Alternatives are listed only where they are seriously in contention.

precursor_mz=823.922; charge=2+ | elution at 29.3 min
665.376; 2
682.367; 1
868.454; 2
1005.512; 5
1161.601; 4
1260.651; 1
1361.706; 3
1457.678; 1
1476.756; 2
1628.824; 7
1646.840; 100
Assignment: GIDTVGVHYSATLWK - 0.90
Elemental formula: C76H115N19O22 | Theoretical neutral mass: 1645.8464 Da | Explained intensity: 91% | Cleavages seen: 6 of 14 | Organism: Periconia digitata | Neutral mass: 1645.829 Da | Stretches of unproven order: G1-I2, G6-V7, Y9-K15
Ions assigned:
665.376; 2 <n/a>
682.367; 1 <n/a>
868.454; 2 <y7>
1005.512; 5 <y8>
1161.601; 4 <y10>
1260.651; 1 <y11>
1361.706; 3 <y12>
1457.678; 1 <n/a>
1476.756; 2 <y13>
1628.824; 7 <n/a>
1646.840; 100 <precursor>

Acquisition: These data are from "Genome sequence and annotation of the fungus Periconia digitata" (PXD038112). Organism of origin: Periconia digitata. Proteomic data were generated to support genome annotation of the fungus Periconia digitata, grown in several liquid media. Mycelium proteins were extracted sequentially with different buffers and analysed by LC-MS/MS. Conditions of this sample: strain: Y3 (CNCM I-4278); material: mycelium. Protease: trypsin. These spectra were measured on timsTOF Pro.